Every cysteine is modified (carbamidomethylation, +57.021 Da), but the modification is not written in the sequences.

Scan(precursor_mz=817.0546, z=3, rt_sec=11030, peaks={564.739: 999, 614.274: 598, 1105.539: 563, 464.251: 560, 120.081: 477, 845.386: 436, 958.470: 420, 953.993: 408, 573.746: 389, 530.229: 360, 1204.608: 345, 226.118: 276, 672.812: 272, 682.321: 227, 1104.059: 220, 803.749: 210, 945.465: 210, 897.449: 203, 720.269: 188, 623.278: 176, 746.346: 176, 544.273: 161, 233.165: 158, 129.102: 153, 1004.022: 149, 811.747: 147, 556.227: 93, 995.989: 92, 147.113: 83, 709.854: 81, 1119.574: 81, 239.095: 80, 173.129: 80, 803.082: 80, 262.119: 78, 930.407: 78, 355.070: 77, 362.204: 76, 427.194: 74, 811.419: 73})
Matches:
- [Carbamyl]-HTHEGDPLESVVFIYSMPGYK [very high, 99%]
Modified residues: carbamylation on the N-terminus
Precursor mass error: -0.0 ppm
Matched intensity: 69%
Backbone bonds with an ion: 11 of 20
Protein: Twinfilin-2 (TWF2, Q6IBS0)
Protein's organism: Homo sapiens
Matched peaks:
147.113 → y1
464.251 → y4
682.321 → y6
845.386 → y7
958.470 → y8
1105.539 → y9
1204.608 → y10
720.269 → b6
930.407 → b8
530.229 → b9²⁺
573.746 → b10²⁺
623.278 → b11²⁺
672.812 → b12²⁺
746.346 → b13²⁺
129.102 → y1-H2O
544.273 → y9-H2O²⁺
564.739 → b10-H2O²⁺
614.274 → b11-H2O²⁺
120.081 → immonium F

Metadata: Species: Homo sapiens. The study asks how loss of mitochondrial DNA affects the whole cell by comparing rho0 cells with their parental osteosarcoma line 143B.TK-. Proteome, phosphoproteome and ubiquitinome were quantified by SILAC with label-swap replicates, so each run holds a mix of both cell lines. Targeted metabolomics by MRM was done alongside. Experimental condition: material: cells; strain: 143B.TK- and its rho0 derivative (mixed); method: SILAC labelling, Q Exactive; silac mix: rho0 cells versus parental 143B.TK- cells. The digestion used trypsin. The experiment used HCD for fragmentation.